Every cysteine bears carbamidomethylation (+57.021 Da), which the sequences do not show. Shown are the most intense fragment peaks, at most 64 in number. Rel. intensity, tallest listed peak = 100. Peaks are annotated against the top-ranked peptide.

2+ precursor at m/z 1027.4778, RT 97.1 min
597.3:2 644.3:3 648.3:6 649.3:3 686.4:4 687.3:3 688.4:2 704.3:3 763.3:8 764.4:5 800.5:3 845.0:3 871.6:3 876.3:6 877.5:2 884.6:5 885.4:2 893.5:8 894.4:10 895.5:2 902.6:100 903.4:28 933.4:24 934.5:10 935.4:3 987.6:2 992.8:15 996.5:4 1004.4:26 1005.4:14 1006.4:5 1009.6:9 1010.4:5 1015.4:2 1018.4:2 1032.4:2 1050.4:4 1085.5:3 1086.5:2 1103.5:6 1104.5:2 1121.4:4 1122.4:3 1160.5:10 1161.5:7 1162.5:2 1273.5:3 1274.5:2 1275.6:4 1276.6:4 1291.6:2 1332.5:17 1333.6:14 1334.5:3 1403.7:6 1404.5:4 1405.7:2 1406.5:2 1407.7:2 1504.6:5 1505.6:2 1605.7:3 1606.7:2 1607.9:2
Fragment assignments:
ion	m/z
y5	648.3
y6	763.3
y8	933.4
y9	1004.4
y11	1160.5
y12	1275.6
y13	1332.5
y14	1403.7
y15	1504.6
y16	1605.7
y18(2+)	902.6
b9	894.4
b11	1050.4
b12	1121.4
b14	1291.6
b15	1406.5
y10-H2O	1085.5
b7-H2O	704.3
b11-H2O	1032.4
b14-H2O	1273.5
y5 M+1	649.3
y6 M+1	764.4
b9 M+1	895.5
y8 M+1	934.5
y9 M+1	1005.4
b12 M+1	1122.4
y11 M+1	1161.5
b14-H2O M+1	1274.5
y12 M+1	1276.6
y13 M+1	1333.6
y14 M+1	1404.5
y15 M+1	1505.6
y16 M+1	1606.7
ID: SYPTTTAGDGVAGLDNDMLR
Match confidence: firm
Modified residues: none
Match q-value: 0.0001
Source protein: Mitochondria-eating protein C-terminal domain-containing protein (A0A8W8KSA7)
Position in protein: 712-731

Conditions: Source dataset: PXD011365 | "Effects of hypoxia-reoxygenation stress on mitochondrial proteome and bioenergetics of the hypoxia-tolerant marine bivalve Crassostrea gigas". The biological source of the sample is Magallana gigas. Digestion was done with trypsin. The fragments were produced by CID. Fragment m/z values are accurate only to about 0.5.